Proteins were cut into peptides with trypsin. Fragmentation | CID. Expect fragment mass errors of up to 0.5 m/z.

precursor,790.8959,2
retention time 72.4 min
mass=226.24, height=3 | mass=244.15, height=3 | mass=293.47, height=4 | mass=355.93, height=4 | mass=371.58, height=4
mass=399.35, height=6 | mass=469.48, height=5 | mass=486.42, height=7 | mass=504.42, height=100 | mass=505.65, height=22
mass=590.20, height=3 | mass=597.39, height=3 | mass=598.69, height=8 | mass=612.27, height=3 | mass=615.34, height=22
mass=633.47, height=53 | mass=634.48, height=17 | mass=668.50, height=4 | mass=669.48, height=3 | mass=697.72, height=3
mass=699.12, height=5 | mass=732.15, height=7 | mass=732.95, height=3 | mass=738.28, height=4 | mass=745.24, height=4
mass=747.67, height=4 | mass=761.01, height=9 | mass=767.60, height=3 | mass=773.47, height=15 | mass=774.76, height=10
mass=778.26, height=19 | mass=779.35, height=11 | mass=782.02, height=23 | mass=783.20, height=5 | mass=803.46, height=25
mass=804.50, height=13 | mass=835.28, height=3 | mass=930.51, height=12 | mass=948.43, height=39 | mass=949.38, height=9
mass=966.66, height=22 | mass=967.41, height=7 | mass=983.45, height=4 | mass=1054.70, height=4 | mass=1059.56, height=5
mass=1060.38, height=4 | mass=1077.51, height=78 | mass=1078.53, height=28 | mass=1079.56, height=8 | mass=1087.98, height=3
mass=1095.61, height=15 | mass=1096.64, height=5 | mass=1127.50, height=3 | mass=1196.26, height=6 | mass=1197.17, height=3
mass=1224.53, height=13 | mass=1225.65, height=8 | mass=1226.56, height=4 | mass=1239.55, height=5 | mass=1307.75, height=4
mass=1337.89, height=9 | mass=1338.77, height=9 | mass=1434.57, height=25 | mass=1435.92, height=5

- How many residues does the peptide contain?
  Its length is 13 residues.

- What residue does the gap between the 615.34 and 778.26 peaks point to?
  The peaks are 162.92 apart, matching tyrosine (Y) with residue mass 163.06.

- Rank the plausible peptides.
  1. DQIEEYGIEPFIK (confidence 99%)

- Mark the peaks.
  y4 504.42, y5 633.47, y7 803.46, y8 966.66, y9 1095.61, y10 1224.53, y11 1337.89, b2 244.15, b5 615.34, b6 778.26, b7 835.28, b8 948.43, b9 1077.51, b12 1434.57, b2-H2O 226.24, b5-H2O 597.39, b8-H2O 930.51, b9-H2O 1059.56, precursor-H2O 2+ 782.02, y5 isotope 634.48, b6 isotope 779.35, y7 isotope 804.50, b8 isotope 949.38, b9 isotope 1078.53, y9 isotope 1096.64, y10 isotope 1225.65